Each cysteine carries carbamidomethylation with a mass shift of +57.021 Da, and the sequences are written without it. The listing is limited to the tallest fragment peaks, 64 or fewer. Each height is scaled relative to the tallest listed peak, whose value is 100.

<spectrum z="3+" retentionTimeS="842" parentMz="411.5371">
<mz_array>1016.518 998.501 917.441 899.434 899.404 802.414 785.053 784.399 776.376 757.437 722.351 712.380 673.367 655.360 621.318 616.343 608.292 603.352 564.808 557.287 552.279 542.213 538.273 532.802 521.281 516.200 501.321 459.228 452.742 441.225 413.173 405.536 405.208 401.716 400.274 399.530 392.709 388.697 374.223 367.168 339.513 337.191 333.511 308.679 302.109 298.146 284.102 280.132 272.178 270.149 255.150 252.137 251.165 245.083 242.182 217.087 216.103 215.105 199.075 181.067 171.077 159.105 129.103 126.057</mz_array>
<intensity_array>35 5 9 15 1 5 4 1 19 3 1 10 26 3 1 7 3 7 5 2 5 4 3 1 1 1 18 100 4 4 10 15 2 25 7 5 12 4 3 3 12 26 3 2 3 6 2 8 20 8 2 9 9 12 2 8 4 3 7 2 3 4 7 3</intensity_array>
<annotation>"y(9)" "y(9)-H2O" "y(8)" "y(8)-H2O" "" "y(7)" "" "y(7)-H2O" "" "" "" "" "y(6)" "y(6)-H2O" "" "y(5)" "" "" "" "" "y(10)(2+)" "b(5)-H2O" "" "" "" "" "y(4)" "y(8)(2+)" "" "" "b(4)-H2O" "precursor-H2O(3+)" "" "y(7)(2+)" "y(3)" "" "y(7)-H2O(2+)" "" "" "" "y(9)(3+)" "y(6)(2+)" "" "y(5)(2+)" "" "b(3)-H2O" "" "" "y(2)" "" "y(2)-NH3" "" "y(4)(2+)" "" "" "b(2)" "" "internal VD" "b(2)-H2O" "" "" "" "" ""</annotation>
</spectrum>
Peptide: ESVDEGDTKPR
Reliability: confident, 99%
Chemical formula: C49H81N15O22
Calculated monoisotopic mass: 1231.5681 Da
Share of listed intensity explained: 72%
Bond coverage: 9 of 10
Order taken from the database: P10-R11

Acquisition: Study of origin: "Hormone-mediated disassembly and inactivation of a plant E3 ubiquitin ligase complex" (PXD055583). Source organism: Arabidopsis thaliana. Samples loaded on concentrator gel, in-gel trypsin digestion (Bruker Proteineer); nanoLC on BEH C18 column, 150 min gradient; TripleTOF 5600, positive ESI, information-dependent acquisition. Enzyme used for proteolysis: trypsin. Instrument of acquisition: TripleTOF 5600.